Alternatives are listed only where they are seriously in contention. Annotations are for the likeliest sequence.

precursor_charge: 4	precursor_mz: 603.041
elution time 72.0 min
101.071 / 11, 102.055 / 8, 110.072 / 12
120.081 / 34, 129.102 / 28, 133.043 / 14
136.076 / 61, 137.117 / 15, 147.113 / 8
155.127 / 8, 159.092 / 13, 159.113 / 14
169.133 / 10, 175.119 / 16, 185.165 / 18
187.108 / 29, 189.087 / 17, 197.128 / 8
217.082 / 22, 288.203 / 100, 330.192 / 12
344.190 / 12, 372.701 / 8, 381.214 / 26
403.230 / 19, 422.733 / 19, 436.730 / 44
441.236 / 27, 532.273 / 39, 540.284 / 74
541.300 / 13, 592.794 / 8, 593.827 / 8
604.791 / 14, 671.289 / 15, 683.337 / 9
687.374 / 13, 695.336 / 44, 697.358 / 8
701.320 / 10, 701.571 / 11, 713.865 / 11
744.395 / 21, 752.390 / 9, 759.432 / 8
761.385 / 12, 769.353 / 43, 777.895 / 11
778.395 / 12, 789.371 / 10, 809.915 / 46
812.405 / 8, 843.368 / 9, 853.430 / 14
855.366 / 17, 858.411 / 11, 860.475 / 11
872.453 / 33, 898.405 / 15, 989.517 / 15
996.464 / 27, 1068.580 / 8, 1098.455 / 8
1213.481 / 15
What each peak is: 101.07 (imm(Q)), 102.06 (imm(E)), 110.07 (imm(H)), 120.08 (imm(F)), 133.04 (imm(C(cam))), 136.08 (imm(Y)), 169.13 (internal-PV-CO), 175.12 (y1), 197.13 (internal-PV), 288.20 (y2), 344.19 (b5 2+), 372.70 (b6 2+), 403.23 (y3), 436.73 (b7 2+), 441.24 (b3), 532.27 (y4), 671.29 (y10 2+), 683.34 (internal-PVKN(deam)DQ), 687.37 (b5), 695.34 (y5), 713.87 (b12 2+), 744.40 (b6), 769.35 (y12 2+), 777.90 (b13 2+), 778.40 (b13 2+ M+1), 855.37 (y6), 872.45 (b7), 1068.58 (b9), 1098.46 (y8), 1213.48 (y9)
Top hit: FRHVFGQPVKN(deam)DQC(cam)YEDIR
Reliability: 98%
Other possibilities: -
PTMs: deamidation on N11 and carbamidomethylation on C14
Molecular formula: C106H157N31O32S
Share of listed intensity explained: 54%
Cleavages seen: 14 of 18
Taxon: Homo sapiens
Residues the ladder does not order: F1-H3, V4-F5, P8-V9

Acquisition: Source species: Homo sapiens. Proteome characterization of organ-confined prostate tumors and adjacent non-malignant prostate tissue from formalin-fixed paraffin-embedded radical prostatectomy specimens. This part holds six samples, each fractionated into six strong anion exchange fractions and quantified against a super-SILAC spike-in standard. The protease here was trypsin. Fragmentation by HCD.